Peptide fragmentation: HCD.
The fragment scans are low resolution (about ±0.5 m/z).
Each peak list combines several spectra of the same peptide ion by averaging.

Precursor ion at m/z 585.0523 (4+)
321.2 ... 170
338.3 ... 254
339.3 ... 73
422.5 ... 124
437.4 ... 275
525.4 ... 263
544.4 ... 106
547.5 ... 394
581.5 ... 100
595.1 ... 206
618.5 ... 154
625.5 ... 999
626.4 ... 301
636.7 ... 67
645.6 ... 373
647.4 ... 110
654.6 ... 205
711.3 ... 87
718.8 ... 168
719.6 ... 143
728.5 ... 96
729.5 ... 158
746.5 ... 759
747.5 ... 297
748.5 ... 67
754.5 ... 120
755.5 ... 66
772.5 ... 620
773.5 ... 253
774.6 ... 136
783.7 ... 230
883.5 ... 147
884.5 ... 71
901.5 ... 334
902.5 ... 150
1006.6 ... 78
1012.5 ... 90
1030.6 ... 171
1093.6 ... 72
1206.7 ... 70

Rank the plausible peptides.
KPINHGVPYSLTEEFTSVYR (0.99)

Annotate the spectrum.
y2: 338.3
y3: 437.4
y5: 625.5
y6: 772.5
y7: 901.5
y8: 1030.6
b6: 647.4
b7: 746.5
b8²⁺: 422.5
b9: 1006.6
b10: 1093.6
b10²⁺: 547.5
b11: 1206.7
b12²⁺: 654.6
b13²⁺: 718.8
b14²⁺: 783.7
y6-H2O: 754.5
y7-H2O: 883.5
y8-H2O: 1012.5
b7-H2O: 728.5
b7-NH3: 729.5
b11-H2O²⁺: 595.1
b12-H2O²⁺: 645.6
y2-NH3 or b3-H2O: 321.2
y5+i: 626.4
b7+i: 747.5
y6+i: 773.5
y7+i: 902.5

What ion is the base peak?
The identity of the m/z 625.5 peak is y5: the last 5 residues (TSVYR), charge 1+.

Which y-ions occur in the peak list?
y2, y3, y5, y6, y7 and y8.

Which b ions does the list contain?
b6, b7, b8, b9, b10, b11, b12, b13 and b14.

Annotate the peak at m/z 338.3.
The signal at m/z 338.3 corresponds to y2, namely the last 2 residues (YR), charge 1+.